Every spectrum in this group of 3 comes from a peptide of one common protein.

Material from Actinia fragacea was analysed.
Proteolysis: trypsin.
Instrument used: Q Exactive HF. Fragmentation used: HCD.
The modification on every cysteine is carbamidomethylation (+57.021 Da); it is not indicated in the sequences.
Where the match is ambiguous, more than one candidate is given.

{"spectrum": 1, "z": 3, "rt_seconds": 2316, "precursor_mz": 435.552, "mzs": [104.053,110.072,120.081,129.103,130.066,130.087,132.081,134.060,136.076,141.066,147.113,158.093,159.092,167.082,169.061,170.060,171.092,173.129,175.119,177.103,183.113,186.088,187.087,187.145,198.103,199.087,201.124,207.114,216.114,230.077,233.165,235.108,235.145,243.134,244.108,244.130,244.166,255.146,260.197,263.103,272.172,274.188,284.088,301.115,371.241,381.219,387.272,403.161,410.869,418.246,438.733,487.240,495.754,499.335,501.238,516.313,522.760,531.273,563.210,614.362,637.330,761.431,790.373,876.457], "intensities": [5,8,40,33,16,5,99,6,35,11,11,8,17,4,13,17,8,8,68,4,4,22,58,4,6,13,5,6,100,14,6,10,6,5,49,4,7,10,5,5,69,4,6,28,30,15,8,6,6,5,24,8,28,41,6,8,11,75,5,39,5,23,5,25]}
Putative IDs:
1. GWANDFDKVPR (confidence 99%)
Fragment matches: 175.119 y1; 272.172 y2; 371.241 y3; 499.335 y4; 614.362 y5; 761.431 y6; 381.219 y6^2+; 876.457 y7; 438.733 y7^2+; 495.754 y8^2+; 531.273 y9^2+; 244.108 b2; 158.093 y1-NH3; 255.146 y2-NH3; 487.240 y8-NH3^2+; 522.760 y9-NH3^2+; 216.114 a2; 186.088 int. AN; 230.077 int. ND; 235.108 int. DF-CO; 244.130 int. DK; 263.103 int. DF; 301.115 int. AND; 120.081 Imm-F; 159.092 Imm-W

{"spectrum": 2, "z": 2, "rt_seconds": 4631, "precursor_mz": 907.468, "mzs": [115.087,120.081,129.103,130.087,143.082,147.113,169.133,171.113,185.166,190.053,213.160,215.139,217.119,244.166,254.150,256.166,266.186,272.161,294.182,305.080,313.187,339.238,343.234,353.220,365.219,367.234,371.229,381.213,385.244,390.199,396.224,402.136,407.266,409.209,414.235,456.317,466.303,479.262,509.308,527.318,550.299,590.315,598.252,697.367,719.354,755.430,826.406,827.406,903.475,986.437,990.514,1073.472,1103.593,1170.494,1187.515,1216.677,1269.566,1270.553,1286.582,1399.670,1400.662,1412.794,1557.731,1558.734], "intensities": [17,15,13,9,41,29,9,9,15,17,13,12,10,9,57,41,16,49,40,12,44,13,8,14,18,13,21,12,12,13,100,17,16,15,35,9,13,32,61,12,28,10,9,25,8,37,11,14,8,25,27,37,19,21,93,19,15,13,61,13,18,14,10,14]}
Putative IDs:
1. [Acetyl]-M[Oxidation]DPPVLLSALESINEK (confidence 99%)
Fragment matches: 147.113 y1; 390.199 y3; 590.315 y5; 719.354 y6; 903.475 y8; 990.514 y9; 1103.593 y10; 1216.677 y11; 1412.794 y13; 755.430 y14^2+; 190.053 b1; 305.080 b2; 402.136 b3; 598.252 b5; 129.103 y1-H2O; 130.087 y1-NH3

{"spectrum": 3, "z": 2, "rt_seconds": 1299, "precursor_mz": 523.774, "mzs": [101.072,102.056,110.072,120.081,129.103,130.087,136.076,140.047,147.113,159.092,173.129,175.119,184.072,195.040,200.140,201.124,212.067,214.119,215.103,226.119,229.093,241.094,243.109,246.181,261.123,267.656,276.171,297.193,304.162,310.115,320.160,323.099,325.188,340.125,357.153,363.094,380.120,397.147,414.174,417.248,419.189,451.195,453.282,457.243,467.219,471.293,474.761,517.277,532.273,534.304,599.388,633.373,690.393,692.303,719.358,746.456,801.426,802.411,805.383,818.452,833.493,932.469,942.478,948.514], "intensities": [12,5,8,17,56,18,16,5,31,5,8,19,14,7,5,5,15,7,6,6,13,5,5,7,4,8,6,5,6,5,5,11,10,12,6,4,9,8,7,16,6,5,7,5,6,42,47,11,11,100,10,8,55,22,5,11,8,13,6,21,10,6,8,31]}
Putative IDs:
1. NNQGVPYVR (confidence 99%)
Fragment matches: 175.119 y1; 534.304 y4; 267.656 y4^2+; 633.373 y5; 690.393 y6; 818.452 y7; 229.093 b2; 357.153 b3; 414.174 b4; 517.277 y4-NH3; 801.426 y7-NH3; 212.067 b2-NH3; 340.125 b3-NH3; 397.147 b4-NH3; 101.072 Imm-Q; 136.076 Imm-Y

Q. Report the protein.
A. Uncharacterized protein LOC116297536 (LOC116297536, A0A6P8I1H7, Actinia tenebrosa).

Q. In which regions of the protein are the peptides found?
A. MDPPVLLSALESINEK (1-16), GWANDFDKVPR (60-70), NNQGVPYVR (71-79).

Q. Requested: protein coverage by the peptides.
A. That is 36 of 167 residues, so 22%.